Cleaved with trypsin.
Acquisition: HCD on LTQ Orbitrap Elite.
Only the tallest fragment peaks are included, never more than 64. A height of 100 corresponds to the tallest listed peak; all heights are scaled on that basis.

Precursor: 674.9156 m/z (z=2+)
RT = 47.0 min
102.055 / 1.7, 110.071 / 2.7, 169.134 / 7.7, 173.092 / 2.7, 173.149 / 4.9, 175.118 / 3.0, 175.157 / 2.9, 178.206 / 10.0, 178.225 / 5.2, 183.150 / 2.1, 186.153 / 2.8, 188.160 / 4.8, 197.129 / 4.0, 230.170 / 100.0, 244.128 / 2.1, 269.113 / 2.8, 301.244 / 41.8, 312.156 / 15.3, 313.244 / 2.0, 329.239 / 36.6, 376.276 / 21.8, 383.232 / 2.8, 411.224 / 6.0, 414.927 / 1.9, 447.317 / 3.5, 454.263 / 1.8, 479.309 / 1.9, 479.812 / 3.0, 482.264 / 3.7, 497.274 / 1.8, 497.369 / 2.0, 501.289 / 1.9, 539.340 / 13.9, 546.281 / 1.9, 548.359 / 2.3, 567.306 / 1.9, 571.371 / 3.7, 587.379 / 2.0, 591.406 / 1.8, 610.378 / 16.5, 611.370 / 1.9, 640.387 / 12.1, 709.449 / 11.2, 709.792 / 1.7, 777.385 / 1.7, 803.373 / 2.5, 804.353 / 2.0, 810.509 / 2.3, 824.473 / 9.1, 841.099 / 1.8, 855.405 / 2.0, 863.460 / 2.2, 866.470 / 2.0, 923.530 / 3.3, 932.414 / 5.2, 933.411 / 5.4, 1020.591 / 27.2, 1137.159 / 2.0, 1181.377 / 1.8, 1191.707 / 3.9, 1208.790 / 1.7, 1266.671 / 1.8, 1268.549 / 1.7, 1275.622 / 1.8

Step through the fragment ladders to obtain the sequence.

Since the precursor at m/z 674.9156 has charge 2+, its neutral mass is 1347.817 Da.

y series, C-terminal residue first, counted from water plus a proton (19.018):
y1 376.276: +357.258 = K(+229.16)
y2 539.340: +163.064 = Y
y3 610.378: +71.038 = A
y4 709.449: +99.071 = V
y5 824.473: +115.024 = D
y7 1020.591: +196.118 = perhaps P + V (order unknown)
MH+ minus the last y ion: 328.23 = V with the terminal +229.16

b ions: N-terminus first, starting mass one proton (1.007):
b1 329.239: +328.232 = V with the terminal +229.16
b ion 640.387: +311.148 = a gap (residues unknown)

The steps fix [TMT6plex]-V(196.118 Da)DVAYK[TMT6plex], where a mass stands for residues that they leave open.

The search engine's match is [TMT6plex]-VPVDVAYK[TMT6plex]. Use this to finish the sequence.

196.118 = PV (calculated 196.121)
Its calculated mass is 1347.817 Da, and the precursor gives 1347.817.

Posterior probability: 99%
Labelled peaks: {"230.170": "tag ion", "301.244": "a1+", "329.239": "b1+", "1020.591": "y7+", "376.276": "y1+", "610.378": "y3+", "312.156": "int PVD", "539.340": "y2+", "640.387": "b4+", "709.449": "y4+", "824.473": "y5+", "169.134": "int PV-CO", "411.224": "int PVDV", "197.129": "int PV", "482.264": "int PVDVA", "497.369": "a3+"}